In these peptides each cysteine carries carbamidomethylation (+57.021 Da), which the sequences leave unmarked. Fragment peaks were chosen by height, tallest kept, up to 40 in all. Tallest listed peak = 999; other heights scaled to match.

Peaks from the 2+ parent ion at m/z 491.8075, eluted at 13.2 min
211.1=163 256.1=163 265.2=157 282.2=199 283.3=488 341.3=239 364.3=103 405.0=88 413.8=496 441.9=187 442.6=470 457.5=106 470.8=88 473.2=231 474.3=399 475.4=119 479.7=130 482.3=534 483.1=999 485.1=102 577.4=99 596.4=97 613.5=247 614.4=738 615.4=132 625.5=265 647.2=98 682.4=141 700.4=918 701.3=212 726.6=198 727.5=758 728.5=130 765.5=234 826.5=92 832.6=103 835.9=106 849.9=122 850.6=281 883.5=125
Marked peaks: 283.3 = y2 +K(+4.03)K(+4.03), 614.4 = y5 +SED, 727.5 = y6 +L, 364.3 = y6^2+, 826.5 = y7 +V, 413.8 = y7^2+, 883.5 = y8 +G, 442.6 = y8^2+, 256.1 = b3 +VGV, 700.4 = b7, 832.6 = b8 +K(+4.03), 265.2 = y2-H2O, 596.4 = y5-H2O, 682.4 = b7-H2O, 341.3 = a4, 483.1 = prec-H2O^2+, 615.4 = y5 isotope, 701.3 = b7 isotope, 728.5 = y6 isotope
Assignment: VGVLSEDK(+4.03)K(+4.03)
Assignment confidence: 99%
Monoisotopic mass: 981.5946 Da | Error: +5.9 ppm | Order taken from the database: S5-D7

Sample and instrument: Organism: Saccharomyces cerevisiae. The study asks how nitrite-derived reactive nitrogen species impair yeast ethanol fermentation, focusing on tyrosine nitration of pyruvate decarboxylase Pdc1. For proteomics, a SILAC design was used: light-labelled untreated cells and heavy-labelled cells treated with 1 mM acidified nitrite for 1 h were mixed, separated by SDS-PAGE, and the gel slices were digested and analysed to find nitrated or aminotyrosine peptides. Sample details: material: whole cells; medium: SD medium pH 4.0 with arginine and lysine; time: 1 h; extract: SDS-PAGE gel slice, trypsin digest; silac mix: light untreated control and heavy 1 mM NaNO2. Proteins were cut into peptides with trypsin. Acquired on LTQ Orbitrap with CID. Expect fragment mass errors of up to 0.5 m/z.